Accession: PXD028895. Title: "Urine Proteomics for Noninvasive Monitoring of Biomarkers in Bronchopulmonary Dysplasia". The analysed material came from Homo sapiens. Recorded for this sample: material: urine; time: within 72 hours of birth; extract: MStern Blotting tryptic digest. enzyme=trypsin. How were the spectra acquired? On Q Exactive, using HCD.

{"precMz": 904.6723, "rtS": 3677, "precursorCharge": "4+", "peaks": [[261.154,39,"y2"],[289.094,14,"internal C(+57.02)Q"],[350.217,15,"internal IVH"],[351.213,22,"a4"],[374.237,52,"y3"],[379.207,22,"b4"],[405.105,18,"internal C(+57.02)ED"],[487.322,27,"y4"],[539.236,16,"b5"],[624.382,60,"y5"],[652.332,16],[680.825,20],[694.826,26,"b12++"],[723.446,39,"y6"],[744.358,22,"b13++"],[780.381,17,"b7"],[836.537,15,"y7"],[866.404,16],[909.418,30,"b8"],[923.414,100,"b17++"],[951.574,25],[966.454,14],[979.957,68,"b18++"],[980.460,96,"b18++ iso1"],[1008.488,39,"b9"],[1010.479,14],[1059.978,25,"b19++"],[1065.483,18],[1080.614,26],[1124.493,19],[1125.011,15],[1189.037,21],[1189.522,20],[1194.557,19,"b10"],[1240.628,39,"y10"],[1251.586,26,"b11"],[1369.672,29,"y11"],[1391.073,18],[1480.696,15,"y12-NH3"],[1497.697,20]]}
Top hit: ALGHC(+57.02)LQEVWGHVGADDLC(+57.02)QEC(+57.02)EDIVHILNK
Est. probability: 99%
PTMs: carbamidomethylation on C5, carbamidomethylation on C19 and carbamidomethylation on C22 | Formula: C154H239N45O50S3 | Calculated mass: 3614.6705 Da | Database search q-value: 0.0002 | Protein match: Pulmonary surfactant-associated protein B (SFTPB, P07988) | Residues: 51-81 | Protein's organism: Homo sapiens | Precursor neutral mass: 3614.660 Da